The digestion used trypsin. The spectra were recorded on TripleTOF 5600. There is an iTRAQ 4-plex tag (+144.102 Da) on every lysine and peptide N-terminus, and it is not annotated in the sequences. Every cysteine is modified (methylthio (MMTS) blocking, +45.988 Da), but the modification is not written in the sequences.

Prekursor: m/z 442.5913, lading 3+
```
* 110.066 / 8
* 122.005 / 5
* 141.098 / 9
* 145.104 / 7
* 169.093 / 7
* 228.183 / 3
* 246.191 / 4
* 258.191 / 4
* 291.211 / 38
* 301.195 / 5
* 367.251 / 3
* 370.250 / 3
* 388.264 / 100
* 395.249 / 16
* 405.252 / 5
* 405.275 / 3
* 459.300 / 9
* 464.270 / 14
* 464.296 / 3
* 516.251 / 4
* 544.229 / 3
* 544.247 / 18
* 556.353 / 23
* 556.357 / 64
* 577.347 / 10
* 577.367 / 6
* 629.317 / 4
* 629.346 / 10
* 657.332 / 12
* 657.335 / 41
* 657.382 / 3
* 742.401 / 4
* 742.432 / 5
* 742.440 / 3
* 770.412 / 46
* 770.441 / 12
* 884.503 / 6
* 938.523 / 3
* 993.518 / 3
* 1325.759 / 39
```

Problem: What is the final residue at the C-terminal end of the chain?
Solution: Lysine, i.e. K.

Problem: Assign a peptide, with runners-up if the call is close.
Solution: LHCLIPAPK
Confidence: confident, 99%
Could also be: n/a

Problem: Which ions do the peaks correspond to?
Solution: b1+ (258.191); y1+ (291.211); a2+ (367.251); y2+ (388.264); b2+ (395.249); y3+ (459.300); a3+ (516.251); b3+ (544.247); y4+ (556.357); b4+ (657.332); b5+ (770.412); prec+ (1325.759)

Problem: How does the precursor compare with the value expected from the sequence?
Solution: Calc. m/z 442.5940, error -6.2 ppm.